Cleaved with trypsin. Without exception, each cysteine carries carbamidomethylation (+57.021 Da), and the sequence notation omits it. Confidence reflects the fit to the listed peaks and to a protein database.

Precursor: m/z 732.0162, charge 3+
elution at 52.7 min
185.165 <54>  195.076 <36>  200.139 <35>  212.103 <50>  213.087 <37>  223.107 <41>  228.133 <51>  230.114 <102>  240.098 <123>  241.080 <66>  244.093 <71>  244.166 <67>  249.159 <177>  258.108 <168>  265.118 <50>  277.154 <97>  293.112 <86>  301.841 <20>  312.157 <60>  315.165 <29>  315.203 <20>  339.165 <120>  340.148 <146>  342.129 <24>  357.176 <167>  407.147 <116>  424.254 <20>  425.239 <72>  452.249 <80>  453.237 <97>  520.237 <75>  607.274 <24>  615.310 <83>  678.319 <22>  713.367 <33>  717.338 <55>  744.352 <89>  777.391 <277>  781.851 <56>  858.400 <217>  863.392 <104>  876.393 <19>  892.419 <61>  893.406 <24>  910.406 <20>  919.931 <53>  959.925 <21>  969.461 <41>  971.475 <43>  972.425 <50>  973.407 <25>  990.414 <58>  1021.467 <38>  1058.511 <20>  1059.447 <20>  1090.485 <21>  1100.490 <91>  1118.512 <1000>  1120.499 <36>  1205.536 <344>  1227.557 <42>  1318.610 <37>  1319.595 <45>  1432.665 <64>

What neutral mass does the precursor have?
The neutral mass is 2193.027 Da, from (m/z − 1.00728) × 3.

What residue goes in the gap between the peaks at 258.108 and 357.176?
The step is 99.068; valine (V) has residue mass 99.068 and matches it.

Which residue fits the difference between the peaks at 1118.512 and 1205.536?
The two peaks differ by 87.024; this matches serine (S), residue mass 87.032.

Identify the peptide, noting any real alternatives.
QEVIYENLSPEDVRDMEK (confident)

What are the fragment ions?
678.319 = y5 | 777.391 = y6 | 892.419 = y7 | 1021.467 = y8 | 1118.512 = y9 | 1205.536 = y10 | 1318.610 = y11 | 1432.665 = y12 | 258.108 = b2 | 357.176 = b3 | 876.393 = b7 | 1100.490 = y9-H2O | 240.098 = b2-H2O | 241.080 = b2-NH3 | 339.165 = b3-H2O | 340.148 = b3-NH3 | 452.249 = b4-H2O | 453.237 = b4-NH3 | 615.310 = b5-H2O | 744.352 = b6-H2O | 858.400 = b7-H2O | 971.475 = b8-H2O | 1058.511 = b9-H2O | 230.114 = a2 | 200.139 = internal NL-CO | 228.133 = internal NL | 244.093 = internal EN | 249.159 = internal IY-CO | 265.118 = internal YE-CO | 277.154 = internal IY | 293.112 = internal YE | 315.165 = internal NLS | 342.129 = internal PED | 520.237 = internal IYEN

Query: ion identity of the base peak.
m/z 1118.512 is labelled y9, which refers to the last 9 residues (PEDVRDMEK), charge 1+.

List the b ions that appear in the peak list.
b2, b3 and b7.